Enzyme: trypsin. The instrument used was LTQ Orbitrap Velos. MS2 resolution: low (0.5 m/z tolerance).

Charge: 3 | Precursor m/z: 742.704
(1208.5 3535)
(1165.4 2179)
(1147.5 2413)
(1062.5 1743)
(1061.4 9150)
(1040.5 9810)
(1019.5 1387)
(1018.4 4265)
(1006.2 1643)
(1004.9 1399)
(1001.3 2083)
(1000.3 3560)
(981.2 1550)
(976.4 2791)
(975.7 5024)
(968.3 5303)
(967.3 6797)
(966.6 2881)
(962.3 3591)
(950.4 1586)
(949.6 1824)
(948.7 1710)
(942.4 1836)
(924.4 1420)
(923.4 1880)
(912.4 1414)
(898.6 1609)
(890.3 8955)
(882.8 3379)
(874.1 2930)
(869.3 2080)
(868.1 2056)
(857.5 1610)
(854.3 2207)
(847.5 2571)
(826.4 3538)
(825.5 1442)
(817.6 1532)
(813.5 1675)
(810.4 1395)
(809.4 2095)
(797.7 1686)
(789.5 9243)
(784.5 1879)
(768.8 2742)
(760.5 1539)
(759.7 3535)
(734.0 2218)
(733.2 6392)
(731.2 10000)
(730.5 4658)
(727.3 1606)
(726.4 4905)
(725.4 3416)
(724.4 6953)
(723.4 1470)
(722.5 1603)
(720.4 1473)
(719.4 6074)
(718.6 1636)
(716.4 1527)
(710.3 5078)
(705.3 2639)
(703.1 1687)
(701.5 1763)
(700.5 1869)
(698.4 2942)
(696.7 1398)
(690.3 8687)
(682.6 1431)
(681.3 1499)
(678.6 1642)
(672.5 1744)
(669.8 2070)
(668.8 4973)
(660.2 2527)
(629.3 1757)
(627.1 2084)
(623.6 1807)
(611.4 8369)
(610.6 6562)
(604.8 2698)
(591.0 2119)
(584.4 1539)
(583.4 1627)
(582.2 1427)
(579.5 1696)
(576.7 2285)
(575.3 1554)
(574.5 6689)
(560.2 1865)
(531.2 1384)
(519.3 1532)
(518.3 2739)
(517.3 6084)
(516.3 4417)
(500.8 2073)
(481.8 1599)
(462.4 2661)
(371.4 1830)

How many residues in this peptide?
19 residues.

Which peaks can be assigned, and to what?
y6 = 789.5, y7 +T = 890.3, y8 +Q = 1018.4, y9 +F = 1165.4, y9++ = 583.4, y14++ = 854.3, b9 = 962.3, b9++ = 481.8, b10 +V = 1061.4, b10++ = 531.2, b11 +F = 1208.5, b11++ = 604.8, b12++ +Q = 668.8, b13++ +T = 719.4, b14++ +V = 768.8, b15++ +D = 826.4, b16++ +L = 882.8, b18++ +WE = 1040.5, y5 or y11++ = 690.3, y8 iso1 = 1019.5, b10 iso1 = 1062.5

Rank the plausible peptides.
KAYGVNDVDVFQTVDLWEK - 0.99

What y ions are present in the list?
y6, y7, y8, y9 and y14.

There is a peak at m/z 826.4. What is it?
m/z 826.4 is b15++: the first 15 residues (KAYGVNDVDVFQTVD), charge 2+.

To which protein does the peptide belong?
Transgelin (BEMITA_LOCUS6531, A0A9P0A9B9), residues 87 to 105.